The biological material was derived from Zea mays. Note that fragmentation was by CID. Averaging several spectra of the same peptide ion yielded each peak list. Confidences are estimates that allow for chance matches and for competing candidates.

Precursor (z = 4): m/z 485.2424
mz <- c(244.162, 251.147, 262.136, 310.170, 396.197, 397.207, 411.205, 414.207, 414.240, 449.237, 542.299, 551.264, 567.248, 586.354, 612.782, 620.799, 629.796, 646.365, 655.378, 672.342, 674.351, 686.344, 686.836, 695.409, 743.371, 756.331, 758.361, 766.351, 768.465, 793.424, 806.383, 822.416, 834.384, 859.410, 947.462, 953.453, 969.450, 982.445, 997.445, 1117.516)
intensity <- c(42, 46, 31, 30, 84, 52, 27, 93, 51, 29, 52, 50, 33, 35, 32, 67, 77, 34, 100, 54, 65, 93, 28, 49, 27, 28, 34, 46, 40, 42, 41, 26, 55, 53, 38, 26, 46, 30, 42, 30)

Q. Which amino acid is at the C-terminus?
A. That is lysine (K).

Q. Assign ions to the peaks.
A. 244.162 y2 +PK, 567.248 y4 +C[Carbamidomethyl]Y, 620.799 y10++, 251.147 b2 +HL, 414.207 b3 +Y, 551.264 b4 +H, 629.796 b10++, 686.344 b11++ +I, 766.351 b12++ +C[Carbamidomethyl], 396.197 b3-H2O, 969.450 prec++, 686.836 b11++ iso1

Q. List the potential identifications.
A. HLYHFGYRPSIC[Carbamidomethyl]YPK
Probability: 99%